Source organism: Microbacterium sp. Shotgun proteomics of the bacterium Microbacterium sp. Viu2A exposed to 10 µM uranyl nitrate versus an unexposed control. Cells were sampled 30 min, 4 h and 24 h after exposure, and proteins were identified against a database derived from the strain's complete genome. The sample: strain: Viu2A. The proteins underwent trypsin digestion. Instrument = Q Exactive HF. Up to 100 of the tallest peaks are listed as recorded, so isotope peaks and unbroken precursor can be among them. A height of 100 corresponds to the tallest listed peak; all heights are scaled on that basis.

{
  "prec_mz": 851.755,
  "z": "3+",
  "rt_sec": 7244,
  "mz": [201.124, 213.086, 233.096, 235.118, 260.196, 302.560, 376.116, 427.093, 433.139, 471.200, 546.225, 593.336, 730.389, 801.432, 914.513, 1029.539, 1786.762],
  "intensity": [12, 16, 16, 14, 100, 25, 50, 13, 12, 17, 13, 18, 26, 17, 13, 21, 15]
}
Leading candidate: MEDIGIHPDIAGFQDLAHAFDLK (90%)
Formula: C115H173N29O35S
Calculated mass: 2552.2370 Da
Order taken from the database: M1-D3, I4-G5, I6-Q14, A19-D21, L22-K23
Interpreted peaks: internal PD 213.09, a2 233.10, internal HP 235.12, y2 260.20, b3 376.12, b4-H2O 471.20, b5 546.23, y5 593.34, y6 730.39, y7 801.43, y8 914.51, y9 1029.54